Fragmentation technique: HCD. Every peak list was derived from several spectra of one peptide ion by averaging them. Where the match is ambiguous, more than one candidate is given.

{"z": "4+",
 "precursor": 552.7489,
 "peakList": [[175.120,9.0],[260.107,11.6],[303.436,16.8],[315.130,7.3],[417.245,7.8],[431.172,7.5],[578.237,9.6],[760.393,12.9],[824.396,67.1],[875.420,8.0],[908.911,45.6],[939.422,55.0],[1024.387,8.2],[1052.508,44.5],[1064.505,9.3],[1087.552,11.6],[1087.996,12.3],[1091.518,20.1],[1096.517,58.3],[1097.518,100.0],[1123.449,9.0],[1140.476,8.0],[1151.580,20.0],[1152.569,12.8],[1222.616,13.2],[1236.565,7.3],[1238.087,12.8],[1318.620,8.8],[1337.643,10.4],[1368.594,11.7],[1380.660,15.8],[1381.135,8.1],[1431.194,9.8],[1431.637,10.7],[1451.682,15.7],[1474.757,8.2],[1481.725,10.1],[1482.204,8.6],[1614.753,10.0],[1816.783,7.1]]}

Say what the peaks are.
m/z 824.396: y(6)
m/z 939.422: y(7)
m/z 1052.508: y(8)
m/z 1151.580: y(9)
m/z 1451.682: y(12)
m/z 1222.616: y(10)
m/z 760.393: y(6)-CH4SO
m/z 1152.569: y(9) iso1
m/z 1337.643: y(11)
m/z 1614.753: y(13)
m/z 175.120: y(1)
m/z 875.420: y(7)-CH4SO
m/z 417.245: y(3)

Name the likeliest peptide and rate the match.
1. M[Oxidation]QGNFYNDAVIDPYM[Oxidation]LER	99%

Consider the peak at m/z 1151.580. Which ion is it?
m/z 1151.580, ion y(9), the last 9 residues (VIDPYMLER), charge 1+.